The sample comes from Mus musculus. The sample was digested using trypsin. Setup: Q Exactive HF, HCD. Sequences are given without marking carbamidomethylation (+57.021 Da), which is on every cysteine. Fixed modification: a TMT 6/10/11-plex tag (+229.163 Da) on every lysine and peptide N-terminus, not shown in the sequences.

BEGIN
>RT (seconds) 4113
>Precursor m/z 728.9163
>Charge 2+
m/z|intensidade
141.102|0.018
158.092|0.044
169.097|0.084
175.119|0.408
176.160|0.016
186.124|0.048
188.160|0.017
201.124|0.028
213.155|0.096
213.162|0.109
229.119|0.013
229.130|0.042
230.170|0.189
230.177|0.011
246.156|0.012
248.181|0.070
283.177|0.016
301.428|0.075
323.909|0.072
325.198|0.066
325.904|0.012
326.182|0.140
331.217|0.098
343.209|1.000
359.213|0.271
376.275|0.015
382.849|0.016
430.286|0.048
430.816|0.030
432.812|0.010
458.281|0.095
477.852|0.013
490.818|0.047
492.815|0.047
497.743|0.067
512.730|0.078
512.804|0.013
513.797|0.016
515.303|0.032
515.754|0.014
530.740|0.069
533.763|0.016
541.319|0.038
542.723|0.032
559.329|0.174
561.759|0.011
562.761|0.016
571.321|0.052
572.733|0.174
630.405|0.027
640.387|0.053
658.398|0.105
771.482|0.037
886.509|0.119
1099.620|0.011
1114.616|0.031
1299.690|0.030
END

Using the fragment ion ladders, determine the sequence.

Precursor (2+) at m/z 728.9163: neutral mass 1455.818 Da.

y ladder from the C-terminus, baseline water + proton = 19.018:
y1 175.119: +156.101 = R
y2 246.156: +71.037 = A
y3 343.209: +97.053 = P
y5 571.321: +228.112 = possibly D + L/I, or E + V, or M + P
Intact peptide (MH+) less the final y ion: 885.50 = a gap, left open

Starting from a proton (1.007), the b series reads from the N-terminus:
b1 359.213: +358.206 = E with the terminal +229.16
b2 458.281: +99.068 = V
b3 559.329: +101.048 = T
b4 658.398: +99.069 = V
b5 771.482: +113.084 = L/I
b6 886.509: +115.027 = D
b8 1114.616: +228.107 = possibly D + L/I, or E + V, or M + P
From the end of the b ladder to the whole peptide (MH+, less water): 324.20 = a gap, left open

Reading, N- to C-terminus: EVTVLD<228.107>PAR (unresolved stretches are given as masses). L stands for leucine or isoleucine, which have the same mass.

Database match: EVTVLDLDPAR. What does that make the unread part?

- LD: calculated 228.111, observed 228.107
The peptide's calculated mass is 1455.814 Da.

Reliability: confident, 99%
Assignments: 175.119 = y1 +R, 246.156 = y2 +A, 343.209 = y3 +P, 571.321 = y5 +LD, 359.213 = b1 +E, 458.281 = b2 +V, 559.329 = b3 +T, 658.398 = b4 +V, 771.482 = b5 +L, 886.509 = b6 +D, 1114.616 = b8 +LD, 158.092 = y1-NH3, 229.130 = y2-NH3, 325.198 = y3-H2O, 326.182 = y3-NH3, 541.319 = b3-H2O, 640.387 = b4-H2O, 331.217 = a1, 430.286 = a2, 630.405 = a4, 141.102 = internal PA-CO, 169.097 = internal PA, 201.124 = internal VT, 213.162 = internal VL, 229.119 = internal LD, 230.170 = intact tag